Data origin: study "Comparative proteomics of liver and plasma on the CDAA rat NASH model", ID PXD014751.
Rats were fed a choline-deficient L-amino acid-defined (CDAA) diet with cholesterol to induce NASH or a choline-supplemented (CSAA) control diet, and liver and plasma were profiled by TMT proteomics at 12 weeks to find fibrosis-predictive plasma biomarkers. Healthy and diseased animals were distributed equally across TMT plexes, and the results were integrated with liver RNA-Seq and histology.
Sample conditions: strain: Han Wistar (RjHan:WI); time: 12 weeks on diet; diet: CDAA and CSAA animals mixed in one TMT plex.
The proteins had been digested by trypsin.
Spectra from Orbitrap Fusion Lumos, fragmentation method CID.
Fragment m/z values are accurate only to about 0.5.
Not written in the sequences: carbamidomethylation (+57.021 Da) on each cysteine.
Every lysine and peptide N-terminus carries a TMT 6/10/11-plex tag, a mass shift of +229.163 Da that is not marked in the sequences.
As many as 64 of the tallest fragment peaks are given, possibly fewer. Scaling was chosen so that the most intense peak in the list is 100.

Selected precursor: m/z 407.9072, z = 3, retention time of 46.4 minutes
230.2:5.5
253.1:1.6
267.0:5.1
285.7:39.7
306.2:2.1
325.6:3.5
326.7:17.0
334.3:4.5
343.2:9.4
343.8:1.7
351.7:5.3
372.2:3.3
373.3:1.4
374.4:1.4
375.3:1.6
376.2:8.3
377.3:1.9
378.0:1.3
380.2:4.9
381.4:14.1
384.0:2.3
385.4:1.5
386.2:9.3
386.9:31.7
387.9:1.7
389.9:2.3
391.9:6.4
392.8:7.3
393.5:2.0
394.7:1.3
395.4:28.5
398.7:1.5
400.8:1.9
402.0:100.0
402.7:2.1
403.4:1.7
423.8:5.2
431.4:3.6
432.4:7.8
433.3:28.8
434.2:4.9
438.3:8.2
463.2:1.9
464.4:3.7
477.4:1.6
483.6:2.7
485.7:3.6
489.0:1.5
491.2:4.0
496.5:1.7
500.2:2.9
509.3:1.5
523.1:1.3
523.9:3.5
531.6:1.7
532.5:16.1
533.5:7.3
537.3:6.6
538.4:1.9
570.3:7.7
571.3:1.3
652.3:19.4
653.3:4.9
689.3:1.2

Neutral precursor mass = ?
1220.700 Da = 3 × (m/z − 1.00728).

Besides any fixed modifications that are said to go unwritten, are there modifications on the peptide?
Nope.

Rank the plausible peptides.
AHVDHGK (confidence 0.95)

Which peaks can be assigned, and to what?
285.7 → y3(2+)
326.7 → b4(2+)
343.2 → y4(2+)
376.2 → y1
377.3 → y1 M+1
386.2 → b5-H2O(2+)
392.8 → y5(2+)
395.4 → b5(2+)
402.0 → precursor-H2O(3+)
423.8 → b6(2+)
433.3 → y2
434.2 → y2 M+1
438.3 → b2
537.3 → b3
538.4 → b3 M+1
570.3 → y3
571.3 → y3 M+1
652.3 → b4
653.3 → b4 M+1

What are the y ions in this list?
y1, y2, y3, y4 and y5.

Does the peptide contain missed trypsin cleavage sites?
Count: 0.